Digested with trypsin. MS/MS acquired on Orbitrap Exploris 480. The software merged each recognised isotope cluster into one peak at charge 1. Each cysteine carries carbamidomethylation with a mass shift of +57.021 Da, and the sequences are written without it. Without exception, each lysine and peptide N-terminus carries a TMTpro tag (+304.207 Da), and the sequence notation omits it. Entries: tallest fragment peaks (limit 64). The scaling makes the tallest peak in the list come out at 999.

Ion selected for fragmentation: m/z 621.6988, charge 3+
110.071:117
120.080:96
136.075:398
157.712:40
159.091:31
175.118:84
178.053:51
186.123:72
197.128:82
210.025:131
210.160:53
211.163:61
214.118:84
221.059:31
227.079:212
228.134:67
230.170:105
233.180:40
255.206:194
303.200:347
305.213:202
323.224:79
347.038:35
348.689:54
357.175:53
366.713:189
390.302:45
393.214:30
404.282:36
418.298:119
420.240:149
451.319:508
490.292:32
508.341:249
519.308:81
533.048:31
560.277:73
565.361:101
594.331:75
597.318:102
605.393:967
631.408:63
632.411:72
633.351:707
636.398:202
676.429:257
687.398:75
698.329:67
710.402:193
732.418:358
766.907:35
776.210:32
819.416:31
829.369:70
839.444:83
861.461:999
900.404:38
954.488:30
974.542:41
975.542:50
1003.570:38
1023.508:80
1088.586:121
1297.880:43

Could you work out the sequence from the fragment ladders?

The precursor, m/z 621.6988 with charge state 3+, has neutral mass 1862.075 Da.

From a start of water plus a proton (19.018), the y ions read from the C-terminal end:
y1 451.319: +432.301 = K(+304.21)
y2 508.341: +57.022 = G
y3 605.393: +97.052 = P
y4 676.429: +71.036 = A
From the end of the y ladder to the whole peptide (MH+): 1186.65 = an unresolved gap

Start at 1.007 (a proton) and follow the b series from the N-terminus:
b1 420.240: +419.233 = D with the terminal +304.21
b2 519.308: +99.068 = V
b3 633.351: +114.043 = N
b4 732.418: +99.067 = V
b5 861.461: +129.043 = E
b6 974.542: +113.081 = L/I
b7 1088.586: +114.044 = N

Given the precursor mass, the b ion at 1088.586 and the y ion at 676.429 break bonds that are 99.07 apart: V

The matching sequence is DVNVEINVAPGK, which has a calculated mass of 1862.076 Da. Caveat: nothing in these steps tells L from I.

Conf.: 0.99
Peak labels: [(861.461, "b5"), (605.393, "y3"), (633.351, "b3"), (451.319, "y1"), (732.418, "b4"), (303.200, "y3++"), (676.429, "y4"), (508.341, "y2"), (305.213, "cleaved tag"), (420.240, "b1"), (1088.586, "b7"), (214.118, "internal VN"), (519.308, "b2"), (186.123, "internal VN-CO"), (228.134, "internal IN"), (357.175, "internal EIN"), (975.542, "b6 13C"), (974.542, "b6")]